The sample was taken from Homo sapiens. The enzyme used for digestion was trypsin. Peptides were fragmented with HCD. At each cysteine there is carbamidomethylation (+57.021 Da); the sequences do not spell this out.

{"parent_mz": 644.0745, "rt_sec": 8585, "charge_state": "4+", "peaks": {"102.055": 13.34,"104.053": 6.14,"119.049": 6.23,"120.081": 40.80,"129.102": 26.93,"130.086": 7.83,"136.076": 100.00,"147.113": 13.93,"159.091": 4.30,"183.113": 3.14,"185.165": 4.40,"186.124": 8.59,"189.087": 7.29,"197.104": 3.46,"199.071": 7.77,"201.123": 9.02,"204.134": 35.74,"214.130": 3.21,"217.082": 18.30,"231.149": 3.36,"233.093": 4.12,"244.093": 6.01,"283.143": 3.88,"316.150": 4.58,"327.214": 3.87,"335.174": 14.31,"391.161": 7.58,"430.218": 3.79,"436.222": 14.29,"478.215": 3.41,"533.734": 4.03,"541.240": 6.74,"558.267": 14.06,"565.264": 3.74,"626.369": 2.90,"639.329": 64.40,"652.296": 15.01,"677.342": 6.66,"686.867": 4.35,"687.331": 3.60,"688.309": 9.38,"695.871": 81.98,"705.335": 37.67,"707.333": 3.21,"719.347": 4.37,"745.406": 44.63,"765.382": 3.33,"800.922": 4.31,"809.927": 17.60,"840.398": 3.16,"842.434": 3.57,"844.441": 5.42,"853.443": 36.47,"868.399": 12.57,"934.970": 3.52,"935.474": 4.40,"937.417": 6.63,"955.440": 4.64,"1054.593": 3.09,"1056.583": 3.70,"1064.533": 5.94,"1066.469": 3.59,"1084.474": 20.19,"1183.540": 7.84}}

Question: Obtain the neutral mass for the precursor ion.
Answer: In daltons, 2572.269, from (m/z − 1.00728) × 4.

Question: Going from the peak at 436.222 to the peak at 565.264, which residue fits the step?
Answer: The spacing of 129.042 matches glutamate (E), whose residue mass is 129.043.

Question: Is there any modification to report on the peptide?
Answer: No modification to report.

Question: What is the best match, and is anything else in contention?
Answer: {"KWDQFYSEVLGRPTTLSETMGK": "99%"}

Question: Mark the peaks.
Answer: 102.055: immonium E, 104.053: immonium M, 120.081: immonium F, 129.102: y(1)-H2O, 130.086: y(1)-NH3, 136.076: immonium Y, 147.113: y(1), 159.091: immonium W, 183.113: int(LS-H2O), 186.124: y(2)-H2O, 189.087: int(SE-CO), 199.071: int(SE-H2O), 201.123: int(LS), 204.134: y(2), 214.130: int(GR), 217.082: int(SE), 244.093: int(DQ), 316.150: int(SEV), 327.214: int(LGR), 335.174: y(3), 391.161: int(DQF), 436.222: y(4), 478.215: b(7)²⁺, 533.734: b(8)-H2O²⁺, 541.240: b(4)-NH3, 558.267: b(4), 565.264: y(5), 639.329: y(12)²⁺, 652.296: y(6), 677.342: a(5), 686.867: y(13)-H2O²⁺, 687.331: b(5)-H2O, 688.309: b(5)-NH3, 695.871: y(13)²⁺, 705.335: b(5), 745.406: y(14)²⁺, 765.382: y(7), 800.922: y(15)-H2O²⁺, 809.927: y(15)²⁺, 840.398: a(6), 844.441: y(16)-H2O²⁺, 853.443: y(16)²⁺, 868.399: b(6), 934.970: y(17)²⁺, 935.474: y(17)²⁺ iso1, 937.417: b(7)-H2O, 1064.533: y(10), 1066.469: b(8)-H2O, 1084.474: b(8), 1183.540: b(9)

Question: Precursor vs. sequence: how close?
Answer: Theoretical m/z 644.0731; mass error +2.2 ppm.

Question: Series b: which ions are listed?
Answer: b4, b5, b6, b7, b8 and b9.

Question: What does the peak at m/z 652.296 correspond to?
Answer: It is y(6) at m/z 652.296: the last 6 residues (SETMGK), charge 1+.